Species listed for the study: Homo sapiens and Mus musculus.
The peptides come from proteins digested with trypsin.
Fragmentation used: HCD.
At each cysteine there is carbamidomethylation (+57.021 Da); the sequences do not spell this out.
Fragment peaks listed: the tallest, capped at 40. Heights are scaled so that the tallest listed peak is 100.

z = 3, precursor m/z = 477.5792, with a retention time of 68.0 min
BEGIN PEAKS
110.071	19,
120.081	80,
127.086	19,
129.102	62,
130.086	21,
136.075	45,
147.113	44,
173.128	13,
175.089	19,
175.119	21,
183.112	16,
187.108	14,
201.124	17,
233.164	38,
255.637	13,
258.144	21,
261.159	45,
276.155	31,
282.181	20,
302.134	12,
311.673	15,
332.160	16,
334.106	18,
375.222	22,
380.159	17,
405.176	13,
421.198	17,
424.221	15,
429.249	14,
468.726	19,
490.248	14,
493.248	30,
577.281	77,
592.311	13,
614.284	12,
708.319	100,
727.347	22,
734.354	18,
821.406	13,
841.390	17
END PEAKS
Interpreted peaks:
- 120.081: imm F
- 129.102: y1-H2O
- 130.086: y1-NH3
- 136.075: imm Y
- 147.113: y1
- 187.108: int(SV)
- 233.164: a2
- 258.144: y2-H2O
- 261.159: b2
- 276.155: y2
- 302.134: int(SDV)
- 332.160: int(LMS)
- 334.106: int(MSD)
- 375.222: y3
- 424.221: b3
- 490.248: y4
- 493.248: b4-H2O
- 577.281: y5
- 592.311: b5-H2O
- 708.319: y6
- 821.406: y7
Possible identities:
- LFYSVLMSDVEK | 0.99
Mods: none
Elemental formula: C66H103N13O20S
Calculated monoisotopic mass: 1429.7163 Da
Mass error: -0.4 ppm
Cleavages seen: 9 of 11
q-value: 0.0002
Source protein: NADP-dependent malic enzyme (Me1, P06801)
Position in protein: 85-96
Organism: Mus musculus
Neutral mass: 1429.716 Da